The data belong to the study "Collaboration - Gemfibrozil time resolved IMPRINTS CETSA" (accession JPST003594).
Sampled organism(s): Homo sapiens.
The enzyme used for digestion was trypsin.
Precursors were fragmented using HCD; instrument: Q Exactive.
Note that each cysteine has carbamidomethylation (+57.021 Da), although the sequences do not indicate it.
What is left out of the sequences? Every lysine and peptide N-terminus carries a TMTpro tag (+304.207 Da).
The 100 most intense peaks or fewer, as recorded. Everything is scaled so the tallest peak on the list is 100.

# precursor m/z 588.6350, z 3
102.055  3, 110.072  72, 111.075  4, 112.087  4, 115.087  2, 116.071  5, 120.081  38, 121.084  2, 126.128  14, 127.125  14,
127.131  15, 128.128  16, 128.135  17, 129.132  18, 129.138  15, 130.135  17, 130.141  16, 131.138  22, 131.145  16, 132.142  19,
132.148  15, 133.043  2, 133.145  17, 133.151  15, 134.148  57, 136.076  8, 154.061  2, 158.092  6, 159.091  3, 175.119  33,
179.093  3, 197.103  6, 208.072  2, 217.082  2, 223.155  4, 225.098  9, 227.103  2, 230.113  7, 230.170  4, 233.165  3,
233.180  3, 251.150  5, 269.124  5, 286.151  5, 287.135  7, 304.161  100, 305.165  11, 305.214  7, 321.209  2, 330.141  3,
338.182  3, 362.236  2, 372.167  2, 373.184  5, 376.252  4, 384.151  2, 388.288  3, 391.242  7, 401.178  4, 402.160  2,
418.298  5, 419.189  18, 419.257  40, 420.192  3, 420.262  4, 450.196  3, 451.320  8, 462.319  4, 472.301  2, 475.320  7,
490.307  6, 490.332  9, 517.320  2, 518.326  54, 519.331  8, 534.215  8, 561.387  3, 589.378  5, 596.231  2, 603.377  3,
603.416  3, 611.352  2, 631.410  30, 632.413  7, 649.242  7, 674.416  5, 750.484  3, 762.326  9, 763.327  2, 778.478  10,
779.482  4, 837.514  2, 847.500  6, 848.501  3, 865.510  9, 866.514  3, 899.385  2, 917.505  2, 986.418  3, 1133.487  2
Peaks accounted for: 102.055 [immonium E] | 110.072 [immonium H] | 111.075 [immonium H 13C] | 112.087 [immonium R-NH3] | 120.081 [immonium F] | 121.084 [immonium F 13C] | 126.128 [reporter ion] | 127.125 [reporter ion] | 127.131 [reporter ion] | 128.128 [reporter ion] | 128.135 [reporter ion] | 129.132 [reporter ion] | 129.138 [reporter ion] | 130.135 [reporter ion] | 130.141 [reporter ion] | 131.138 [reporter ion] | 131.145 [reporter ion] | 132.142 [reporter ion] | 132.148 [reporter ion] | 133.145 [reporter ion] | 133.151 [reporter ion] | 134.148 [reporter ion] | 158.092 [y1-NH3] | 175.119 [y1] | 197.103 [int SH-CO] | 223.155 [int HL-CO] | 225.098 [int SH] | 251.150 [int HL] | 286.151 [y2-H2O] | 287.135 [y2-NH3] | 304.161 [y2] | 305.165 [y2 13C] | 305.214 [whole tag] | 338.182 [int SHL] | 372.167 [int FSH] | 401.178 [y3-H2O] | 402.160 [y3-NH3] | 419.189 [y3] | 419.257 [b1] | 420.192 [y3 13C] | 420.262 [b1 13C] | 450.196 [y7^2+] | 490.332 [a2] | 518.326 [b2] | 519.331 [b2 13C] | 534.215 [y4] | 603.416 [a3] | 631.410 [b3] | 632.413 [b3 13C] | 649.242 [y5] | 750.484 [a4] | 762.326 [y6] | 763.327 [y6 13C] | 778.478 [b4] | 779.482 [b4 13C] | 837.514 [a5] | 847.500 [b5-H2O] | 848.501 [b5-H2O 13C] | 865.510 [b5] | 866.514 [b5 13C] | 899.385 [y7] | 986.418 [y8] | 1133.487 [y9]
Sequences that fit:
#1 NVLFSHLDDN[+0.9840]ER [almost certain]
Modified residues: deamidation on N10
Formula: C70[13C]7H119N19[15N]2O26
Error: +1.2 ppm
Matched intensity: 86%
Protein: cAMP-dependent protein kinase type I-alpha regulatory subunit (PRKAR1A, P10644)
Residues: 135-146
Taxon: Homo sapiens
Measured neutral mass: 1762.883 Da
Order not fixed by the main ion series: none